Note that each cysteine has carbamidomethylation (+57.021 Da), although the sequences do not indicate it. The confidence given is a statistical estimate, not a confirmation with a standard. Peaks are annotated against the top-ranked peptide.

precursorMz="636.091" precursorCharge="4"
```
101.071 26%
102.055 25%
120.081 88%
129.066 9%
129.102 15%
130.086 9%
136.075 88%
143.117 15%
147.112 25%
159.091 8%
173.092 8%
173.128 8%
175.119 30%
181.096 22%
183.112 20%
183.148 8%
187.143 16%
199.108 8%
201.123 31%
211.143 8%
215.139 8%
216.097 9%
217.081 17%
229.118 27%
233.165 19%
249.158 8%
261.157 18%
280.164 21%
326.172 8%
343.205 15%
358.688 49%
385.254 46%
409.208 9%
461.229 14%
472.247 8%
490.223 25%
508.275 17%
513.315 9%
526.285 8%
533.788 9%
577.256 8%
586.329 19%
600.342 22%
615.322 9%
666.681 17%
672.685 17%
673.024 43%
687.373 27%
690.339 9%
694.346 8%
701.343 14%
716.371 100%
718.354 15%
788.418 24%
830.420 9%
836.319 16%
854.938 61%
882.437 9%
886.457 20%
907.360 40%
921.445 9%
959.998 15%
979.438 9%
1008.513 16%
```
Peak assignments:
  175.119 y1
  385.254 y3
  513.315 y4
  600.342 y5
  687.373 y6
  788.418 y7
  854.938 y14^2+
  959.998 y16^2+
  1008.513 y17^2+
  672.685 y17^3+
  229.118 b2
  326.172 b3
  526.285 b5
  409.208 b4-H2O
  508.275 b5-H2O
  201.123 a2
  181.096 internal-PT-H2O
  183.148 internal-PL-CO
  199.108 internal-PT
  211.143 internal-PL
  216.097 internal-SQ
  101.071 imm(Q)
  102.055 imm(E)
  120.081 imm(F)
  136.075 imm(Y)
Proposed peptide: LDPTVPPLPFREEVYTSSQPLR
Conf.: very strong
Calculated mass: 2540.3275 Da | Backbone bonds with an ion: 11 of 21 | From protein: Fatty-acid amide hydrolase 1 (FAAH, O00519) | Species: Homo sapiens | Stretches of unproven order: L1-D2, T4-V5, P7-L8, P9-Y15, P20-L21

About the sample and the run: Organism(s): Homo sapiens. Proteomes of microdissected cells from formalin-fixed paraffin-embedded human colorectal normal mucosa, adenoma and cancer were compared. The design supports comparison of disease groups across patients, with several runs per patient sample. Experimental condition: material: colorectal tissue, microdissected cells (FFPE); clinical group: normal mucosa. Protein cleavage by trypsin. Fragmentation was done with HCD.